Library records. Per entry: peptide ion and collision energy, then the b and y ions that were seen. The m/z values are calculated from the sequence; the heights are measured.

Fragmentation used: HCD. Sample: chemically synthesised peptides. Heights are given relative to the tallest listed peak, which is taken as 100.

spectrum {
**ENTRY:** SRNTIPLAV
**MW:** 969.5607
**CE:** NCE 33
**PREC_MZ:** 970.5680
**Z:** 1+
ProductMz,Relative intensity,ion
189.123,8,y2
244.140,25,b2
302.207,4,y3
358.183,19,b3
399.260,100,y4
459.231,42,b4
512.344,6,y5
572.315,49,b5
782.452,12,b7
853.489,30,b8
}

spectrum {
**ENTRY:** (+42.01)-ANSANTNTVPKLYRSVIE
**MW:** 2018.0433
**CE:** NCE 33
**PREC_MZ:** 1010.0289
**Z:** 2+
ProductMz,Relative intensity,ion
148.060,1,y1
228.098,20,b2
261.145,4,y2
315.130,22,b3
386.167,17,b4
500.210,6,b5
552.824,4,y9(2+)
601.258,17,b6
603.346,8,y5
760.428,2,y13(2+)
766.409,15,y6
786.910,2,b14(2+)
816.348,7,b8
852.968,2,y15(2+)
879.493,11,y7
879.960,2,b16(2+)
896.484,2,y16(2+)
936.502,1,b17(2+)
953.505,2,y17(2+)
1007.588,3,y8
1104.641,100,y9
1203.710,12,y10
1304.757,10,y11
1418.800,11,y12
1519.848,6,y13
1633.891,6,y14
1704.928,2,y15
}

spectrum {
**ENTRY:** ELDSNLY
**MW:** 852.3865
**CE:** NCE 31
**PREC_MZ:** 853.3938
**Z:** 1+
ProductMz,Relative intensity,ion
243.134,93,b2
295.165,61,y2
358.161,71,b3
445.193,43,b4
559.236,100,b5
672.320,96,b6
}